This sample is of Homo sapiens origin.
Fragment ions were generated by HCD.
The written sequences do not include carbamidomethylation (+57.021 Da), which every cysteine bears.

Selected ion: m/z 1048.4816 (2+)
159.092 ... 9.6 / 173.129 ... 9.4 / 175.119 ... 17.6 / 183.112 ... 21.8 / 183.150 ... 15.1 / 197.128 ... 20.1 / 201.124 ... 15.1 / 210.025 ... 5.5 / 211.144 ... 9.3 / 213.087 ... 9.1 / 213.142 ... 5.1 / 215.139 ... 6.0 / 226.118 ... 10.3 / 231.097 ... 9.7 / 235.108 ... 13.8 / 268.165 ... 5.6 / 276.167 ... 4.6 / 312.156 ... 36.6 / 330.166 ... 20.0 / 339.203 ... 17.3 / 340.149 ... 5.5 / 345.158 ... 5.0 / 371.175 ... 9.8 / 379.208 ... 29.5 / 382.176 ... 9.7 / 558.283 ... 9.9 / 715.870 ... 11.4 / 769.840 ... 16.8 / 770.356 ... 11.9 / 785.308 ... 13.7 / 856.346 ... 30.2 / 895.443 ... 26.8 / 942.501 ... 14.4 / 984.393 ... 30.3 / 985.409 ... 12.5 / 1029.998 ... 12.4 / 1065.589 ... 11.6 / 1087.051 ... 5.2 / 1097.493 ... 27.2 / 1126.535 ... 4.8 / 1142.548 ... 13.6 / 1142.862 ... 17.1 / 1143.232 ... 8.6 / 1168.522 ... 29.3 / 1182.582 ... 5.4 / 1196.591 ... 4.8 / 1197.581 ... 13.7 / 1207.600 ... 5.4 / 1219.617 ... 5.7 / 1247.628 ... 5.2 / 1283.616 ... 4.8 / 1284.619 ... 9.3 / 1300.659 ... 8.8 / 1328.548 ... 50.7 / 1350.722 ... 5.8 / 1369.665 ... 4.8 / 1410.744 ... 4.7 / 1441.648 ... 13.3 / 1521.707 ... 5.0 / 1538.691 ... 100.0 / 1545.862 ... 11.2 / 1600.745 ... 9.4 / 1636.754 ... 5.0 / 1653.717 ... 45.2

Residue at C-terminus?
R = arginine.

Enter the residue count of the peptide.
Residues: 18.

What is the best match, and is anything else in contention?
VTEIDPICALQACMDGFR [99%]

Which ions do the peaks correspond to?
y1 at 175.119, y3 at 379.208, y6 at 785.308, y7 at 856.346, y8 at 984.393, y9 at 1097.493, y10 at 1168.522, y11 at 1328.548, y12 at 1441.648, y13 at 1538.691, y13^2+ at 769.840, y14 at 1653.717, b2 at 201.124, b3 at 330.166, b5 at 558.283, b2-H2O at 183.112, b3-H2O at 312.156, a2 at 173.129, int. PI-CO at 183.150, int. PI at 211.144, int. DP at 213.087, int. TE at 231.097, int. ICA at 345.158, int. PIC at 371.175

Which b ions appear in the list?
b2, b3 and b5.

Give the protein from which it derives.
Adenosylhomocysteinase 3 (AHCYL2, Q96HN2), residues 420 to 437.